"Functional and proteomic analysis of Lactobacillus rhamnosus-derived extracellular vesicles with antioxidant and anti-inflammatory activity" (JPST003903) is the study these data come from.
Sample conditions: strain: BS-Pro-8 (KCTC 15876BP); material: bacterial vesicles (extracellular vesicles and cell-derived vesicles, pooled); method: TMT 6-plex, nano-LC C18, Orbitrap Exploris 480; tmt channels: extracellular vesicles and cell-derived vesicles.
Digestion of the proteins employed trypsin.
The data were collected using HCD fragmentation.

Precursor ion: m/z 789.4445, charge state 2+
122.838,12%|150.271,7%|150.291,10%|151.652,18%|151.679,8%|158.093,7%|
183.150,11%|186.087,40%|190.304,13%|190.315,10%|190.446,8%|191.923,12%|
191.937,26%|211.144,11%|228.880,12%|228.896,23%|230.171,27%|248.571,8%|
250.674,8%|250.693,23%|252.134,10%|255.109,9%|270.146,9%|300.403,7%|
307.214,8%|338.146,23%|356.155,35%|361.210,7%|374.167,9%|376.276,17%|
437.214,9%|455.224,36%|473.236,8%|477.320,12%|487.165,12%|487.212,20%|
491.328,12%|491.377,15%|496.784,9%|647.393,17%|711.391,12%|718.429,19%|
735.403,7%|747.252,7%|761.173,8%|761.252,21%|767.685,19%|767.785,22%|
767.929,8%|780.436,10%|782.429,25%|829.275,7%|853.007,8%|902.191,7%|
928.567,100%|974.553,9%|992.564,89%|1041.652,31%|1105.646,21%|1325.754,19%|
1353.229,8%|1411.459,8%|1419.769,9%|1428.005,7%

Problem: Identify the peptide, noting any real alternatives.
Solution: NASTVLPIASM[+15.9949]TK[+229.1629]
Estimated confidence: 99%

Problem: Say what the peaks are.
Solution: 158.093 = a2; 186.087 = b2; 230.171 = tag ion; 255.109 = b3-H2O; 356.155 = b4-H2O; 374.167 = b4; 376.276 = y1; 455.224 = b5-H2O; 473.236 = b5; 477.320 = y2; 496.784 = y7^2+; 647.393 = y4-CH4SO; 711.391 = y4; 718.429 = y5-CH4SO; 780.436 = p-H2O^2+; 782.429 = y5; 928.567 = y7-CH4SO; 974.553 = y7-H2O; 992.564 = y7; 1041.652 = y8-CH4SO; 1105.646 = y8

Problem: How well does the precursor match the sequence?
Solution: Referenced to the computed m/z of 789.4421, the error is +3.0 ppm.

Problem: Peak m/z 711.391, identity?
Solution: m/z 711.391 is identified as y4, representing the last 4 residues (SMTK), charge 1+.